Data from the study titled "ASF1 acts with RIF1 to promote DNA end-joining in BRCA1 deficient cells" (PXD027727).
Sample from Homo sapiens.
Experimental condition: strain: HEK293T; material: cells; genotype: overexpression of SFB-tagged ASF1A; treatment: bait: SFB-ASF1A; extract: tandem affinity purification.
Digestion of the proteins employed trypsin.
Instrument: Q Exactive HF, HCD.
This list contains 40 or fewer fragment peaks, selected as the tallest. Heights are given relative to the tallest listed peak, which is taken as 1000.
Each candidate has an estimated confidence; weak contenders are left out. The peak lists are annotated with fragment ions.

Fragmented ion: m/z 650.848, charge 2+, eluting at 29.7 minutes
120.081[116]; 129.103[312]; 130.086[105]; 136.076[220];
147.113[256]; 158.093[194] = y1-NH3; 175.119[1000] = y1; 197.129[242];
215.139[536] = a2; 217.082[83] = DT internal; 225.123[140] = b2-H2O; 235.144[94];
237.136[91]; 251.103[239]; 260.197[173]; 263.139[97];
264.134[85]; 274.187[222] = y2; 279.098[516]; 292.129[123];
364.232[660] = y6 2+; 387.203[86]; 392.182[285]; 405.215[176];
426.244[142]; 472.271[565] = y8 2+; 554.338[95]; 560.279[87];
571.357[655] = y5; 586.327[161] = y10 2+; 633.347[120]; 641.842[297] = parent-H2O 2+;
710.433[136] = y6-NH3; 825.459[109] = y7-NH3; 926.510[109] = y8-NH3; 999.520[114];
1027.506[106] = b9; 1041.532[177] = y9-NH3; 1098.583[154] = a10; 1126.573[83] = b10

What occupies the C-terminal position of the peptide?
Arginine, written R.

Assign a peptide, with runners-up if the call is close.
- ELDTDRPSLVR - 99%